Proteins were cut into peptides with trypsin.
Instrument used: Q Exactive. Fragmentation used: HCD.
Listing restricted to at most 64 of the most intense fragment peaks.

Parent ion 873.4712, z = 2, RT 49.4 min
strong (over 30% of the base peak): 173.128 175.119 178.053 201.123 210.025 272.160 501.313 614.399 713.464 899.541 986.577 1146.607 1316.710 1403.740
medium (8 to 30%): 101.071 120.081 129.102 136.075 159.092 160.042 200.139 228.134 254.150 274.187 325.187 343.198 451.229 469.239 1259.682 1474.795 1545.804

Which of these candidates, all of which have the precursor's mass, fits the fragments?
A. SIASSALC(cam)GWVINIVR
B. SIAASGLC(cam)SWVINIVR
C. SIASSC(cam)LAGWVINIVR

B fits best.

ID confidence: very high
Interpreted peaks:
W immonium	159.09
a2	173.13
y1	175.12
int IN-CO	200.14
b2	201.12
int IN	228.13
b3-H2O	254.15
b3	272.16
y2	274.19
b4-H2O	325.19
b4	343.20
b6-H2O	469.24
y4	501.31
y5	614.40
y6	713.46
y7	899.54
y8	986.58
y9	1146.61
y10	1259.68
y11	1316.71
y12	1403.74
y13	1474.80
y14	1545.80